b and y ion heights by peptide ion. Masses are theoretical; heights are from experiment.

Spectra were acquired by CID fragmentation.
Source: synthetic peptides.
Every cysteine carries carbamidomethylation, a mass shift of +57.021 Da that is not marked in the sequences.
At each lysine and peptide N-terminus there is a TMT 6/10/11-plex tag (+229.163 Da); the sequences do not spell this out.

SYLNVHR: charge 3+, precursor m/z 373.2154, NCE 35
[156.593, 7.00] <y2^2>; [175.119, 20.00] <y1>; [206.127, 11.00] <y3^2>; [263.148, 21.00] <y4^2>; [312.178, 68.99] <y2>; [317.202, 3.00] <b1>; [319.690, 6.00] <y5^2>; [411.246, 48.00] <y3>; [472.264, 11.00] <b6^2>; [480.266, 100.00] <b2>;
[525.289, 60.01] <y4>; [593.350, 40.99] <b3>; [707.393, 37.01] <b4>; [806.461, 7.00] <b5>

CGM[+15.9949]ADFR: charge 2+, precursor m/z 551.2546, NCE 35
[175.119, 1.41] <y1>; [322.187, 100.00] <y2>; [390.201, 1.41] <b1>; [780.322, 68.99] <b5>

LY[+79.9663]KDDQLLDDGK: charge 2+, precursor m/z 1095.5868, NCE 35
[343.254, 2.00] <b1>; [376.276, 5.00] <y1>; [433.297, 100.00] <y2>; [548.324, 46.00] <y3>; [586.284, 3.00] <b2>; [663.351, 12.00] <y4>; [707.873, 2.00] <b7^2>; [764.415, 2.00] <b8^2>; [776.435, 10.00] <y5>; [821.928, 5.00] <b9^2>;
[879.442, 12.00] <b10^2>; [889.519, 9.00] <y6>; [907.953, 2.00] <b11^2>; [924.463, 4.00] <y11^2>; [943.542, 6.00] <b3>; [1017.578, 60.01] <y7>; [1058.569, 62.01] <b4>; [1132.605, 47.00] <y8>; [1173.596, 83.01] <b5>; [1247.632, 5.00] <y9>;
[1301.654, 8.00] <b6>; [1414.738, 8.00] <b7>; [1527.822, 13.00] <b8>; [1604.890, 3.00] <y10>; [1642.849, 47.00] <b9>; [1757.876, 72.02] <b10>; [1814.898, 2.00] <b11>; [1847.919, 2.00] <y11>

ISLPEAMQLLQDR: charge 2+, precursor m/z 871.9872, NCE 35
[343.254, 18.01] <b1>; [418.204, 2.00] <y3>; [430.286, 38.99] <b2>; [531.289, 2.00] <y4>; [543.370, 34.01] <b3>; [644.373, 4.00] <y5>; [769.466, 16.00] <b5>; [772.431, 4.00] <y6>; [840.503, 15.00] <b6>; [903.472, 6.00] <y7>;
[971.543, 7.00] <b7>; [974.509, 21.00] <y8>; [1099.602, 10.00] <b8>; [1103.551, 3.00] <y9>; [1200.604, 100.00] <y10>; [1212.686, 10.00] <b9>; [1313.688, 11.00] <y11>; [1325.770, 5.00] <b10>; [1400.720, 43.99] <y12>; [1453.829, 2.00] <b11>;
[1568.856, 18.01] <b12>